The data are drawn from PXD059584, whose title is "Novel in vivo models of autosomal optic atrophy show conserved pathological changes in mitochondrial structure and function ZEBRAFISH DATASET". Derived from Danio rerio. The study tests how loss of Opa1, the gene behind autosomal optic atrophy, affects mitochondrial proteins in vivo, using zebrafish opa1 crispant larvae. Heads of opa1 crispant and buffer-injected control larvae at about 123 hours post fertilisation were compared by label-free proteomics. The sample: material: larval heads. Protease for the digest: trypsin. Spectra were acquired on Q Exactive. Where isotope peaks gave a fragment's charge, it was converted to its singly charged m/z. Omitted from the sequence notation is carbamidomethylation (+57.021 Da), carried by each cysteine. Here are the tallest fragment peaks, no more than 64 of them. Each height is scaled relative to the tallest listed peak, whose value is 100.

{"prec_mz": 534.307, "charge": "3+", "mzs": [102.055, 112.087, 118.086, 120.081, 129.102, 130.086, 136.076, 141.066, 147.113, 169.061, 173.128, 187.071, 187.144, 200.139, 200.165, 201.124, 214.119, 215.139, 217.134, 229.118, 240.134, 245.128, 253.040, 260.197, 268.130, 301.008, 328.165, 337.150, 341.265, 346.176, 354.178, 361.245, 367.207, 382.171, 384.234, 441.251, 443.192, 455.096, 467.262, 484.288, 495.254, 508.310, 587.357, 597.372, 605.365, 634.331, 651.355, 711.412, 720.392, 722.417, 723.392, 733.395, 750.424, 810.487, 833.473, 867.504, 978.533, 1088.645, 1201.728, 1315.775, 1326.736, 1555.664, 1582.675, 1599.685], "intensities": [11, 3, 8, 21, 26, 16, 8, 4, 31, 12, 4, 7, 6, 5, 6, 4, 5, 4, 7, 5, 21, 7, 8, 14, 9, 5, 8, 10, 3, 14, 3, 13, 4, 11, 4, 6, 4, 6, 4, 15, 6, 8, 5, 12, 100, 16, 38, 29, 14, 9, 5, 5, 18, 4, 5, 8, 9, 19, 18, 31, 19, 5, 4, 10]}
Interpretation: EGVNIRVIDPFTIK (confident)
Molecular formula: C73H121N19O21
Theoretical neutral mass: 1599.8984 Da
Explained intensity: 69%
Backbone bonds with an ion: 11 of 13
Assignments:
a(1) 102.055
Imm-R-NH3 112.087
Imm-F 120.081
y(1)-H2O 129.102
y(1)-NH3 130.086
y(1) 147.113
b(2)-H2O 169.061
b(2) 187.071
TI-CO internal 187.144
ID-CO internal 201.124
VN internal 214.119
TI internal 215.139
PF-CO internal 217.134
ID internal 229.118
PF internal 245.128
y(2) 260.197
b(3)-H2O 268.130
PFT-H2O internal 328.165
PFT internal 346.176
y(3) 361.245
b(4)-H2O 382.171
NIR internal 384.234
RVID internal 484.288
b(5)-H2O 495.254
y(4) 508.310
y(5)-H2O 587.357
y(5) 605.365
b(6)-H2O 651.355
y(6) 720.392
b(7)-H2O 750.424
y(7) 833.473
b(9)-H2O 978.533
y(9) 1088.645
y(10) 1201.728
y(11) 1315.775